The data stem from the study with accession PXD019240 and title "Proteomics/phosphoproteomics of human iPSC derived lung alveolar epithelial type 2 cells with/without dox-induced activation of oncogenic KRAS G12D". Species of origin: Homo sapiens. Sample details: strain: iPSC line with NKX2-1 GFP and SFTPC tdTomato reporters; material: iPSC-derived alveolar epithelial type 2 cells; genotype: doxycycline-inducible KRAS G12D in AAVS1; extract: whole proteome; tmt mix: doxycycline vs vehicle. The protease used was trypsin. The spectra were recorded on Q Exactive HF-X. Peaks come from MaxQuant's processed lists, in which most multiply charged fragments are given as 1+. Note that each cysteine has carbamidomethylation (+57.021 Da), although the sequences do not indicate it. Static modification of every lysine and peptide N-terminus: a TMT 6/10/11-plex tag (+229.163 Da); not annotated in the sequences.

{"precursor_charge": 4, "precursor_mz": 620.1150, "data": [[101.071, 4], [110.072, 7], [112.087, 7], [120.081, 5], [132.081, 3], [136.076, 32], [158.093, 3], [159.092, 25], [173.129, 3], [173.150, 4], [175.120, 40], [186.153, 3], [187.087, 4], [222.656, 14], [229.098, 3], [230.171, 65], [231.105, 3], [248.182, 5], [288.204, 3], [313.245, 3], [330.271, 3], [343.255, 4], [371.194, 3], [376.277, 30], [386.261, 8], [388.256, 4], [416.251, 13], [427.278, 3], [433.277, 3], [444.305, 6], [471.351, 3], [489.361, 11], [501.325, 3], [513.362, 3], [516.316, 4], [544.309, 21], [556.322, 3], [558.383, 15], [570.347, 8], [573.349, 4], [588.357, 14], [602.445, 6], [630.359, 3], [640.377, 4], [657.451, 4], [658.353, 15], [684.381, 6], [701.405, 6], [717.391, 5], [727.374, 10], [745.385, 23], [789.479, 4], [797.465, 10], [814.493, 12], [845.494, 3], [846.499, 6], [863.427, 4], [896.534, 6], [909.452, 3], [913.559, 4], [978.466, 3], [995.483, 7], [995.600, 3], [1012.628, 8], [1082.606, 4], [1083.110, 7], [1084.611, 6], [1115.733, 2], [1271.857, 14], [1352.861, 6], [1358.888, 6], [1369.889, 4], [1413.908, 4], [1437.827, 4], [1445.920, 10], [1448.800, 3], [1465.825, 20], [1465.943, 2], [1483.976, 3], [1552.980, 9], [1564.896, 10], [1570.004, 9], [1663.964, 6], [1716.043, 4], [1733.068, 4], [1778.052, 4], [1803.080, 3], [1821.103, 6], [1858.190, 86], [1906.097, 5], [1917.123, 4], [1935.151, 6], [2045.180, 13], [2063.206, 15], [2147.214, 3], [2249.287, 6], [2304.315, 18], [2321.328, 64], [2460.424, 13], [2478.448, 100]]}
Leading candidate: WQNSYSIKVVLQELRR (confident)
Molecular formula: C107[13C]8H187N29[15N]2O29
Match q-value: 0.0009
Measured neutral mass: 2476.431 Da
Residues whose order the peaks leave open: none
Peak labels: y1 (175.120); y3 (444.305); y3²⁺ (222.656); y4 (573.349); y5 (701.405); y6 (814.493); y7 (913.559); y8 (1012.628); y9 (1369.889); y11 (1570.004); y12 (1733.068); b1 (416.251); b2 (544.309); b3 (658.353); b4 (745.385); b6 (995.483); b8 (1465.825); b9 (1564.896); b10 (1663.964); b14 (2147.214); y1-NH3 (158.093); y3-NH3 (427.278); y4-NH3 (556.322); y5-NH3 (684.381); y6-NH3 (797.465); y7-NH3 (896.534); y8-NH3 (995.600); y9-NH3 (1352.861); y10-NH3 (1465.943); y11-NH3 (1552.980); y12-NH3 (1716.043); y13-NH3 (1803.080); y14-NH3 (1917.123); y15-NH3 (2045.180); b4-H2O (727.374); b8-NH3 (1448.800); a1 (388.256); a2 (516.316); a3 (630.359); a4 (717.391); a8 (1437.827); int(LQE) (371.194); int(SIK) (558.383); int(SIKV) (657.451); Q immonium (101.071); R-NH3 immonium (112.087); Y immonium (136.076); W immonium (159.092); intact tag (230.171)